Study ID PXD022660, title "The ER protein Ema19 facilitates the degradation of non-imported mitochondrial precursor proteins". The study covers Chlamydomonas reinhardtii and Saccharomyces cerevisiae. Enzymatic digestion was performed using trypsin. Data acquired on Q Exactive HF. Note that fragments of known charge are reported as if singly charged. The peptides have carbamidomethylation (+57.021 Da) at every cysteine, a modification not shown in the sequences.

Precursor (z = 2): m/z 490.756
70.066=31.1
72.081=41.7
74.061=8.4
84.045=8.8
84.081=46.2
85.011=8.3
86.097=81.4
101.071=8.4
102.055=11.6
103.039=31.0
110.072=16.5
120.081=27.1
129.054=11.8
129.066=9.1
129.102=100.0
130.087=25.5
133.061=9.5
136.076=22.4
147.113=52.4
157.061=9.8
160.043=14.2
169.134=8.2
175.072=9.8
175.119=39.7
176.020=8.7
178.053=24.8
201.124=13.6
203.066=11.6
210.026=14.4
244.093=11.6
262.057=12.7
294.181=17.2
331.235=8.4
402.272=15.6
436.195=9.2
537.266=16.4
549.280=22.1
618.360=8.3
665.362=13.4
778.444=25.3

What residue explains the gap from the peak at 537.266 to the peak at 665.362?
The gap amounts to 128.096; the matching residue is lysine (K) at residue mass 128.095.

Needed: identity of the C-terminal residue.
Lysine, symbol K.

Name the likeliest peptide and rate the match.
* SDLKNEFK 0.99

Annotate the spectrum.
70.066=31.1 ?
72.081=41.7 ?
74.061=8.4 ?
84.045=8.8 imm(E-H2O)
84.081=46.2 imm(K-NH3)
85.011=8.3 ?
86.097=81.4 imm(L/I)
101.071=8.4 ?
102.055=11.6 imm(E)
103.039=31.0 ?
110.072=16.5 ?
120.081=27.1 imm(F)
129.054=11.8 ?
129.066=9.1 ?
129.102=100.0 y1-H2O
130.087=25.5 y1-NH3
133.061=9.5 ?
136.076=22.4 ?
147.113=52.4 y1
157.061=9.8 ?
160.043=14.2 ?
169.134=8.2 ?
175.072=9.8 a2
175.119=39.7 ?
176.020=8.7 ?
178.053=24.8 ?
201.124=13.6 ?
203.066=11.6 b2
210.026=14.4 ?
244.093=11.6 ?
262.057=12.7 ?
294.181=17.2 y2
331.235=8.4 ?
402.272=15.6 ?
436.195=9.2 ?
537.266=16.4 y4
549.280=22.1 ?
618.360=8.3 ?
665.362=13.4 y5
778.444=25.3 y6